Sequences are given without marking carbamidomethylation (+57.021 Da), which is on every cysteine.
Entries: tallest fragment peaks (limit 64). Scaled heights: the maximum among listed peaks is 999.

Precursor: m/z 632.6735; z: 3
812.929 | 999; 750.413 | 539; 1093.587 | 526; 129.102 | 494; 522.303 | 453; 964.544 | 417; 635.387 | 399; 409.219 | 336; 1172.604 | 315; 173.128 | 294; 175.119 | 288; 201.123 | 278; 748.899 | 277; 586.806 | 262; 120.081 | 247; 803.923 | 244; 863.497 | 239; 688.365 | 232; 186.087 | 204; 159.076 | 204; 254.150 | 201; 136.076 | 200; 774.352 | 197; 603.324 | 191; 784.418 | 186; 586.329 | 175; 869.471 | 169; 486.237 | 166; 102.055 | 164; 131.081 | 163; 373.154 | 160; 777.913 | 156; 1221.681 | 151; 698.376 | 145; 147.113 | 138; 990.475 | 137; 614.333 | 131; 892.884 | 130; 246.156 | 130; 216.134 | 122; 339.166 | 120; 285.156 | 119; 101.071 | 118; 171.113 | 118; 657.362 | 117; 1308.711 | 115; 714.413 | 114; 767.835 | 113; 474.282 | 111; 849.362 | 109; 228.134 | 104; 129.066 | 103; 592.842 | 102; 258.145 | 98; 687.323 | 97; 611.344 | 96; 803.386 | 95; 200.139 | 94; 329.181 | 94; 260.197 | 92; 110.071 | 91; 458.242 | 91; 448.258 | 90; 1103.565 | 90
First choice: ASIGATSSKETLDILYAR, firm
Mods: none
Elemental formula: C82H138N22O29
Mass error: -0.7 ppm
Intensity explained: 61%
Cleavages seen: 16 of 17
Protein's organism: Homo sapiens
Peak annotations: 101.071 int GA-CO, 102.055 immonium E, 129.066 int GA, 131.081 a2, 136.076 immonium Y, 159.076 b2, 171.113 int IG, 173.128 int SI-CO, 175.119 y1, 201.123 int SI, 216.134 int SK, 246.156 y2, 254.150 b3-H2O, 258.145 int KE, 329.181 b4, 409.219 y3, 522.303 y4, 611.344 y10^2+, 635.387 y5, 698.376 y12^2+, 748.899 y13^2+, 750.413 y6, 784.418 y14^2+, 803.923 y15-H2O^2+, 812.929 y15^2+, 863.497 y7, 869.471 y16^2+, 964.544 y8, 1093.587 y9, 1221.681 y10, 1308.711 y11

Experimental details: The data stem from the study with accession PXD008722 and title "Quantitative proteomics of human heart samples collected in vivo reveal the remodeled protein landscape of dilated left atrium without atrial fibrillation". The sample is from Homo sapiens. Recorded for this sample: material: right atrium biopsy; clinical group: mitral valve regurgitation; fraction: 9. Proteolytic enzyme: trypsin. Spectra from Q Exactive, fragmentation method HCD.